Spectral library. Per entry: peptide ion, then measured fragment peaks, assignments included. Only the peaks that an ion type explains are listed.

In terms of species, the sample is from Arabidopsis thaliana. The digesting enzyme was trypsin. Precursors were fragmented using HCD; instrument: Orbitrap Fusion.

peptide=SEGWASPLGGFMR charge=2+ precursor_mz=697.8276
#1 1178.575|19 (y11)
#2 1121.556|8 (y10)
#3 935.475|88 (y9)
#4 917.471|6 (y9-H2O)
#5 864.437|84 (y8)
#6 777.405|100 (y7)
#7 760.380|4 (y7-NH3)
#8 680.348|5 (y6)
#9 618.253|4 (b6)
#10 590.253|4 (a6)
#11 567.270|14 (y5)
#12 531.220|7 (b5)
#13 513.205|3 (b5-H2O)
#14 503.223|4 (a5)
#15 460.179|7 (b4)
#16 432.185|15 (a4)
#17 315.144|8 (GWA internal)
#18 289.132|3 (y2-NH3)
#19 274.102|16 (b3)
#20 244.106|17 (GW internal)
#21 217.080|16 (b2)
#22 216.111|15 (GW-CO internal)
#23 189.085|12 (a2)
#24 175.118|6 (y1)
#25 159.090|29 (Imm-W)
#26 120.079|6 (Imm-F)
ID confidence: high